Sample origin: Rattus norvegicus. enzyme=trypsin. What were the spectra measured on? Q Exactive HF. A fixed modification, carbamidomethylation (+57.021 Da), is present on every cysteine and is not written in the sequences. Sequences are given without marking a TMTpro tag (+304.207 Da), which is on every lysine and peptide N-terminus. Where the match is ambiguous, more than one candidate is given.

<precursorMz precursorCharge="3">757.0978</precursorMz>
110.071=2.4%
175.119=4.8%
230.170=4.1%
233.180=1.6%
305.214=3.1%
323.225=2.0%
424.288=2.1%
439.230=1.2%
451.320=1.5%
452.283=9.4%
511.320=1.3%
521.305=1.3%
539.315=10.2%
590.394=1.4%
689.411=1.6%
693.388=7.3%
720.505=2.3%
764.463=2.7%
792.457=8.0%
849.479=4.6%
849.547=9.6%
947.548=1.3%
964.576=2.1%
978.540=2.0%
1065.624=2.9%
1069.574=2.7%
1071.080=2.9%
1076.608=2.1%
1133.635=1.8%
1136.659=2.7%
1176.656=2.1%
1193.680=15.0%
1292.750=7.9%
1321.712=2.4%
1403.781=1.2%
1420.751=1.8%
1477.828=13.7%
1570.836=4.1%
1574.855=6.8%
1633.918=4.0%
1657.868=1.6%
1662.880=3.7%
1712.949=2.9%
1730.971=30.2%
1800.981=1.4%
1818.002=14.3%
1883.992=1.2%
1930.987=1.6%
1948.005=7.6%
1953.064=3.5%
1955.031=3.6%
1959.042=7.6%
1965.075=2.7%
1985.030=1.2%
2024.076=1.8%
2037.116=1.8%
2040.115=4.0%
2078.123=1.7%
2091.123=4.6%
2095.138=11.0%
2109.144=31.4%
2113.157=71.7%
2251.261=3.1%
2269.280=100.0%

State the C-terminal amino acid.
Arginine, written R.

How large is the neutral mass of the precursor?
2268.272 Da. Working: subtract the proton mass 1.00728 from the m/z, then multiply by 3.

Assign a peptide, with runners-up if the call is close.
FSPGVGQVGATDEIKR - 99%

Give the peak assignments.
175.119 y1
305.214 whole tag
424.288 a1
439.230 int. PGVGQ
452.283 b1
511.320 a2
521.305 b2-18
539.315 b2
590.394 y2-17
693.388 b4
720.505 y3
764.463 a5
792.457 b5
849.479 b6
849.547 y4
947.548 y5-17
964.576 y5
1065.624 y6
1076.608 b8
1133.635 b9
1136.659 y7
1176.656 y8-17
1193.680 y8
1292.750 y9
1403.781 y10-17
1420.751 b12
1477.828 y11
1633.918 y13
1712.949 y14-18
1730.971 y14
1800.981 y15-17
1818.002 y15
2078.123 b15-17
2269.280 precursor

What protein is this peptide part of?
E3 ubiquitin-protein ligase (Ubr2, D5MTH0), residues 765 to 780; number of other genes with the same peptide: 1.